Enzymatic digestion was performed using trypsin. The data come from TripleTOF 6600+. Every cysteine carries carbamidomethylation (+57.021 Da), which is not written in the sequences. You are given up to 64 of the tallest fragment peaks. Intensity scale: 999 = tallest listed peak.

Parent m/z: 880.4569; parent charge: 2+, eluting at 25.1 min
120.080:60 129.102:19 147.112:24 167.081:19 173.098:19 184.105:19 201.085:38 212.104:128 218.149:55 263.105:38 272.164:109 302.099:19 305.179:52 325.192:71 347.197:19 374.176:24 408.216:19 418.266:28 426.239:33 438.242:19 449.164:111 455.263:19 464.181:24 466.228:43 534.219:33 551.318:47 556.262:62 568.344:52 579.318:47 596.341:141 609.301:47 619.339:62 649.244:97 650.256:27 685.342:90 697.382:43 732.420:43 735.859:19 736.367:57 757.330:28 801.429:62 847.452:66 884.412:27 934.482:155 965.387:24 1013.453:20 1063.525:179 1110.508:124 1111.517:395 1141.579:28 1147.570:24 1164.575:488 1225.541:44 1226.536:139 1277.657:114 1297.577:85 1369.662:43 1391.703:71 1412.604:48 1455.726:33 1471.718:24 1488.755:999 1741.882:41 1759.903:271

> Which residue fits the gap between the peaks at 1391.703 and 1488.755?
For a gap of 97.052, the match is proline (P), with residue mass 97.053.

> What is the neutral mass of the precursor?
1758.899 Da, i.e. (m/z − 1.00728) × 2.

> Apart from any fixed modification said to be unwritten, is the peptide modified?
None to report.

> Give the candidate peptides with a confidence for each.
TGLPNITESDISNLSAK (near certain, 99%)

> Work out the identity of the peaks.
y14 1488.755, y11 1164.575, precursor 1759.903, y10 1063.525, y9 934.482, b6 596.341, PN internal 212.104, y12 1277.657, b3 272.164, y13 1391.703, y8 847.452, y6 619.339, y15++ 801.429, y14-NH3++ 736.367, y2 218.149, y3 305.179, a6 568.344, b6-NH3 579.318, b7 697.382, b5-NH3 466.228, y7 732.420, b14 1455.726, y4 418.266, b11 1141.579, y1 147.112, y14-NH3 1471.718, y1-H2O 129.102
Probably mixed in: AEFDADPEFQDFEAK (2+, m/z 879.88): b5 534.219, b6 649.244, y7 884.412, y8 1013.453, y9 1110.508, y10 1225.541